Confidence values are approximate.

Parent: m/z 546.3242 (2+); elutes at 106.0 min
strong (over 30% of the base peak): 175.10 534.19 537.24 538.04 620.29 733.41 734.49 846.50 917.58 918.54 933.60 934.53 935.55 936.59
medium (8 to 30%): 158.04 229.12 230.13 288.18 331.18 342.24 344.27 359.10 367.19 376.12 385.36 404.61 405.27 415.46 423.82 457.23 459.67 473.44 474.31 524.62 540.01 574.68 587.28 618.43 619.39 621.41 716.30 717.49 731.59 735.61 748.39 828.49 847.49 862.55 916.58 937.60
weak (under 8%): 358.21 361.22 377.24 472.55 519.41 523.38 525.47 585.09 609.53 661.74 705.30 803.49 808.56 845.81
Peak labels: 175.10 (y1) | 359.10 (y3) | 748.39 (y6) | 344.27 (b1) | 457.23 (b2) | 733.41 (b4) | 846.50 (b5) | 917.58 (b6) | 229.12 (y2-NH3) | 342.24 (y3-NH3) | 587.28 (b3-NH3) | 716.30 (b4-NH3) | 828.49 (b5-H2O) | 537.24 (p-H2O++) | 734.49 (b4 isotope) | 847.49 (b5 isotope) | 918.54 (b6 isotope)
Sequences that fit:
1. [TMT6plex]-NLFELAR, speculative, 35%
2. [TMT6plex]-ENFLLAR, speculative, 20%
The evidence is split between these peptides.
Precursor neutral mass: 1090.634 Da

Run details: Taxonomy: Homo sapiens. Protease used: trypsin. Fragmentation was carried out by CID, with Orbitrap Fusion as the instrument. Fragment tolerance: 0.5 m/z.